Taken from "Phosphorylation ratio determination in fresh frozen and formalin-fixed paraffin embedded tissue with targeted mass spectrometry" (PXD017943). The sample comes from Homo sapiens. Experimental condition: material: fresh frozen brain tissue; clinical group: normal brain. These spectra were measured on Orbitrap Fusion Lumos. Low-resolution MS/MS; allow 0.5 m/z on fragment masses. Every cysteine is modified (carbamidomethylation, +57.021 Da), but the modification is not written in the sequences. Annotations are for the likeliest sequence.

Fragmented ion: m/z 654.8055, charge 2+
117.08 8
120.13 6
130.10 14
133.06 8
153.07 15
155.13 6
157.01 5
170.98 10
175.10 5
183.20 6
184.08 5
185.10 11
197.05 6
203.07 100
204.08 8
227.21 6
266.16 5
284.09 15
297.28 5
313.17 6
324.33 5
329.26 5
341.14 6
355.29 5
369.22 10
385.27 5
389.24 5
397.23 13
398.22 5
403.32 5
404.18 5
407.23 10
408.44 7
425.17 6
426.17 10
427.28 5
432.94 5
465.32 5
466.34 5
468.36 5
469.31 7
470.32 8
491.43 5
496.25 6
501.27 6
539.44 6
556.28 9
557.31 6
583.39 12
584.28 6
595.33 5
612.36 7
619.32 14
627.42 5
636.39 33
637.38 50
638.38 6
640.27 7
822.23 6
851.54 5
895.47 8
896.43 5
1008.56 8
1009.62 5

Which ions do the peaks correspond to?
157.01,a2
185.10,b2
203.07,y2
266.16,b3-H2O
284.09,b3
369.22,a4
385.27,y4-H3PO4
397.23,b4
583.39,b5
584.28,b5 13C
612.36,a6
640.27,b6
895.47,b8-H3PO4
896.43,b8-H3PO4 13C
1008.56,b9-H3PO4
1009.62,b9-H3PO4 13C

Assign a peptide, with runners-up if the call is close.
SPVLWGWS(ph)LPS
Confidence: very high, 98%

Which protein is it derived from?
Rho guanine nucleotide exchange factor 37 (ARHGEF37, A1IGU5), residues 665 to 675.